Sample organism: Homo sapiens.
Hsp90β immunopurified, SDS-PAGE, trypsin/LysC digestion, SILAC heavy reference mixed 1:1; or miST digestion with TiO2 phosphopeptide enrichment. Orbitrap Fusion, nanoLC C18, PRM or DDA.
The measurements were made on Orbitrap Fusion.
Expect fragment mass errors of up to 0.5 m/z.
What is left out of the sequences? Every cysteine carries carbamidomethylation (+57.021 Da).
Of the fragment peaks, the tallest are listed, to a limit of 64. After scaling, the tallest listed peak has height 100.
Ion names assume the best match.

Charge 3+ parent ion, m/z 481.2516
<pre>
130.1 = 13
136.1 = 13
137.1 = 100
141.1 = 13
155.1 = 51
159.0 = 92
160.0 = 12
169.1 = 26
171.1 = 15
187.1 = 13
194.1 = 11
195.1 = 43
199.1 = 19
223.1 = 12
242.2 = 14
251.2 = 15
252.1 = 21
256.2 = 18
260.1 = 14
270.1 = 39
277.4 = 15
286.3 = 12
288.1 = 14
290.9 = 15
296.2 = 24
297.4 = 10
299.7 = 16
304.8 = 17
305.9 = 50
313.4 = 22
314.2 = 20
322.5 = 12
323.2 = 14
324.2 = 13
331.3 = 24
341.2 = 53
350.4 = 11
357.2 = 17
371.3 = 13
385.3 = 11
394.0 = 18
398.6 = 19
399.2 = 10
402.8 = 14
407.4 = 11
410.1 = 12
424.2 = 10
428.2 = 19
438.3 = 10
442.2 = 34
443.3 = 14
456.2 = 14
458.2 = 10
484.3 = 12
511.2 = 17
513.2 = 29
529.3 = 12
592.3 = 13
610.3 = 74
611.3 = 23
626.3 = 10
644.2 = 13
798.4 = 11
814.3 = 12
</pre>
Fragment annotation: y1 +K[+8.0142] at 155.1; y2 +W at 341.2; y3 +T at 442.2; y4 +A at 513.2; y5 +P at 610.3; y5²⁺ at 305.9; y7 +ST at 798.4; b2 +HG at 195.1; b3 +K[+8.0142] at 331.3; b4 +P at 428.2; b5 +T at 529.3; b6²⁺ +D at 322.5; y1-H2O at 137.1; y3-H2O at 424.2; y5-H2O at 592.3; b5-H2O at 511.2; b6-H2O at 626.3; b8-H2O at 814.3; W immonium at 159.0; y3 isotope at 443.3; y5 isotope at 611.3
ID: HGK[+8.0142]PTDSTPATWK[+8.0142]
ID confidence: confident, 99%
Modified residues: a heavy SILAC label on K3 and a heavy SILAC label on K13 | Formula: C51[13C]12H96N14[15N]4O20 | Theoretical neutral mass: 1440.7332 Da | Mass error: -0.2 ppm | Explained intensity: 52% | Bond coverage: 10 of 12 | Organism: Homo sapiens | Neutral mass: 1440.733 Da | Stretches of unproven order: H1-G2, S7-T8